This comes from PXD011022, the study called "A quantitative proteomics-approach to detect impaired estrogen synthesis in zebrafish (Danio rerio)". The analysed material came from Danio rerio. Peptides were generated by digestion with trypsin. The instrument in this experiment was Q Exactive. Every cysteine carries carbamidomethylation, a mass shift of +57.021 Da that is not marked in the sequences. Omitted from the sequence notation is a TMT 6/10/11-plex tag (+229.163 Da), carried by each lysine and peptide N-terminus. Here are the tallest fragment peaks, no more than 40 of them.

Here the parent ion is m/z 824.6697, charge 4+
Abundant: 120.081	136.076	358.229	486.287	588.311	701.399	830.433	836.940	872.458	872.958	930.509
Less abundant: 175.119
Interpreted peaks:
  830.433 y(8)
  136.076 Y immonium
  486.287 b(2)
  588.311 y(6)
  120.081 F immonium
  872.958 b(11)++ isotope
  836.940 b(10)++
  701.399 y(7)
  872.458 b(11)++
  358.229 b(1)
  175.119 y(1)
Candidate sequences: {"QQPLDEEMKDAFQNAYVELGGLGER": "highly likely, 90%"}
Mods: only the fixed ones
Elemental formula: C138[13C]8H229N35[15N]2O47S
Calculated mass: 3294.6596 Da
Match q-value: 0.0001
Source protein: Sodium/potassium-transporting ATPase subunit alpha (atp1a1a.4, Q90X33)
Position in protein: 528-552
Species: Danio rerio
Residues the ladder does not order: P3-D10, F12-V17, G20-E24